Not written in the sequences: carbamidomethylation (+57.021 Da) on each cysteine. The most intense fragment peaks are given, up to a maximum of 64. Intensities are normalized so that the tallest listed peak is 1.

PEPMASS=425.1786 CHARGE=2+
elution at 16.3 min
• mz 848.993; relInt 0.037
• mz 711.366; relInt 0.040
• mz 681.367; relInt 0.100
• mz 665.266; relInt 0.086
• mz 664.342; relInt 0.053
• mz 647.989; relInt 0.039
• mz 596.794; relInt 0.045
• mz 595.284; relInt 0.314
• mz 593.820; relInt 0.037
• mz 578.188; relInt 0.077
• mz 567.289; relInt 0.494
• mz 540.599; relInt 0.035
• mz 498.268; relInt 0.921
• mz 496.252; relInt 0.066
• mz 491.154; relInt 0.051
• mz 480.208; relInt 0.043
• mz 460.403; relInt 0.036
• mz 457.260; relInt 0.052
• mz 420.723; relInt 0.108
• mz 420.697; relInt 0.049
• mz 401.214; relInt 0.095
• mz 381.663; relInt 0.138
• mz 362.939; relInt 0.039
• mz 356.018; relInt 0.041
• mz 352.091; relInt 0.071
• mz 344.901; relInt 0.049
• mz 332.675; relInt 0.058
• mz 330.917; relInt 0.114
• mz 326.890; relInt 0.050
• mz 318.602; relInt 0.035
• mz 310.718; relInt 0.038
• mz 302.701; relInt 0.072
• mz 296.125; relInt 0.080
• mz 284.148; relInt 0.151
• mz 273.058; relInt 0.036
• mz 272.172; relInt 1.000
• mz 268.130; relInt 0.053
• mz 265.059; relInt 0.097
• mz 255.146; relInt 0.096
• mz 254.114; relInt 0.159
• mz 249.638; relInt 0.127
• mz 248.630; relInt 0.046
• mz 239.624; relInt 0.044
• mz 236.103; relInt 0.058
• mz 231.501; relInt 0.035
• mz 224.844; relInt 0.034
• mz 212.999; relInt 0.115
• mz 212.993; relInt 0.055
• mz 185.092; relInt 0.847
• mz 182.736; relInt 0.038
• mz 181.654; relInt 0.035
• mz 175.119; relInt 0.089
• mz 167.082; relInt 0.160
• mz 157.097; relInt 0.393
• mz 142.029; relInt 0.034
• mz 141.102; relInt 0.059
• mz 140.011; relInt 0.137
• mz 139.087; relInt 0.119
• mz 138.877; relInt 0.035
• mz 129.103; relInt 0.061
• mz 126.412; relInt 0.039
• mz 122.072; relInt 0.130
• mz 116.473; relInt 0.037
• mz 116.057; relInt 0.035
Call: SPS[+79.9663]PEPR
Match confidence: 99%
Competing matches: none
Modifications: phosphorylation on S3
Molecular formula: C32H53N10O15P
Calculated monoisotopic mass: 848.3429 Da
Cleavages seen: 6 of 6
Taxon: Homo sapiens
Measured neutral mass: 848.343 Da
Assignments:
* 175.119 = y(1)
* 272.172 = y(2)
* 401.214 = y(3)
* 498.268 = y(4)
* 249.638 = y(4)^2
* 665.266 = y(5)
* 381.663 = y(6)^2
* 185.092 = b(2)
* 352.091 = b(3)
* 578.188 = b(5)
* 255.146 = y(2)-17
* 567.289 = y(5)-98
* 284.148 = y(5)-98^2
* 664.342 = y(6)-98
* 332.675 = y(6)-98^2
* 167.082 = b(2)-18
* 254.114 = b(3)-98
* 480.208 = b(5)-98
* 157.097 = a(2)
* 265.059 = int(PS[+79.9663])
* 491.154 = int(PS[+79.9663]PE)

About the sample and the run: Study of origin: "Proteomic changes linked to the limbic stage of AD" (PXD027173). In terms of species, the sample is from Homo sapiens. Sample details: material: brain tissue, CA1 field of hippocampus; clinical group: Alzheimer's disease (Braak stage III-IV); extract: Fe(III)-IMAC phosphopeptide enrichment. Cleavage enzyme: trypsin. Mass spectrometer Q Exactive HF, fragmentation HCD.